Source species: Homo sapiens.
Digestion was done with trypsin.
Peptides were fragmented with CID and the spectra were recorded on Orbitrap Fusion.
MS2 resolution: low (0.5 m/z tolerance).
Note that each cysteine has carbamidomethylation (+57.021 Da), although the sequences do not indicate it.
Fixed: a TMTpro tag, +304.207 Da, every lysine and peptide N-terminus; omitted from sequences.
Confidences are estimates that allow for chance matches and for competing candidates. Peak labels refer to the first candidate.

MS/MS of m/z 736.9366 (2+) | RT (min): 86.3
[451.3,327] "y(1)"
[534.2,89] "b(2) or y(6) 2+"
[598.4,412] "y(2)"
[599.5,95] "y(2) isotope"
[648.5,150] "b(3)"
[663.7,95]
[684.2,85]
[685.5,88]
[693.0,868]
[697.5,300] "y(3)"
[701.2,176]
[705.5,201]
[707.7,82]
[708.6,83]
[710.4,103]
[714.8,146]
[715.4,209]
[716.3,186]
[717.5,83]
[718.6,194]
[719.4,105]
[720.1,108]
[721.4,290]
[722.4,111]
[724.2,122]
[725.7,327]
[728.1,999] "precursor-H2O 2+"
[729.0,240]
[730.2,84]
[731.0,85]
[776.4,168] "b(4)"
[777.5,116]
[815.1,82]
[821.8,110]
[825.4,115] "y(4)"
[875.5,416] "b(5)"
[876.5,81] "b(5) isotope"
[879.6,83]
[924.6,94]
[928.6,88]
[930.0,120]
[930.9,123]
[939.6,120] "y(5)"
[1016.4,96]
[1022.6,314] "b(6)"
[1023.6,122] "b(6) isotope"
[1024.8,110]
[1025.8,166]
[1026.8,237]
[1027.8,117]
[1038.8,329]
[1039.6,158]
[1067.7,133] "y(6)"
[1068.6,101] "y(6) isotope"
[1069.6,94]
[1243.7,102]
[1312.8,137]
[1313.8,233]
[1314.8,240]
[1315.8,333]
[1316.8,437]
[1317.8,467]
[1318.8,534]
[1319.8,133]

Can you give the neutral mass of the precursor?
It is 1471.859 Da, since (m/z − 1.00728) × 2 gives that value.

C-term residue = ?
K, that is, lysine.

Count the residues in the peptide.
It has 7 residues.

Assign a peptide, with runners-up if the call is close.
TQNQVFK - confident

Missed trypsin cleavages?
None were missed.

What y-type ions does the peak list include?
y1, y2, y3, y4, y5 and y6.

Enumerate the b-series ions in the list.
b3, b4, b5 and b6.

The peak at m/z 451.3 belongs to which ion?
The ion y(1) accounts for m/z 451.3: the last residue (K), charge 1+.